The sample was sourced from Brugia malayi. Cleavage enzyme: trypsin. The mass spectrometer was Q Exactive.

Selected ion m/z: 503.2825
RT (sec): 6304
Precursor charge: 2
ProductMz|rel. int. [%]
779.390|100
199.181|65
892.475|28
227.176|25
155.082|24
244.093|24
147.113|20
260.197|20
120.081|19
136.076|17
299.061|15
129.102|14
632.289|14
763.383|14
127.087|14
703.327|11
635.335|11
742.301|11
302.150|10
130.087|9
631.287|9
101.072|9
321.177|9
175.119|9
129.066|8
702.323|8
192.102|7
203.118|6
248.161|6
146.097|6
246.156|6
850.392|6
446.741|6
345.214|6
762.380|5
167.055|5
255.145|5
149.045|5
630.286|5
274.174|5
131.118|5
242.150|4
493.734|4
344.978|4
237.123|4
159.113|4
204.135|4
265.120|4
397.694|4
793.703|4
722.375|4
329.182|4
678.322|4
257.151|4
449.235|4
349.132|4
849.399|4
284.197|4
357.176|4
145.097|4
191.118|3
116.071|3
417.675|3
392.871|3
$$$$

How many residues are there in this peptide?
The peptide is 10 residues long.

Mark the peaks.
147.11 [y1 +K], 321.18 [y3 +SS], 449.24 [y4 +Q], 635.34 [y6 +SV], 722.38 [y7 +S], 779.39 [y8 +G], 892.48 [y9 +L], 446.74 [y9(2+)], 227.18 [b2 +IL], 284.20 [b3 +G], 129.10 [y1-H2O], 130.09 [y1-NH3], 199.18 [a2], 101.07 [immonium Q]

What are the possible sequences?
1. ILGSSVQSSK [very high, 99%]

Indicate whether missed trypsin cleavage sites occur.
No, none.

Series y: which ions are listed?
y1, y3, y4, y6, y7, y8 and y9.

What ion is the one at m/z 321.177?
That's y3 at m/z 321.177, in other words the last 3 residues (SSK), charge 1+.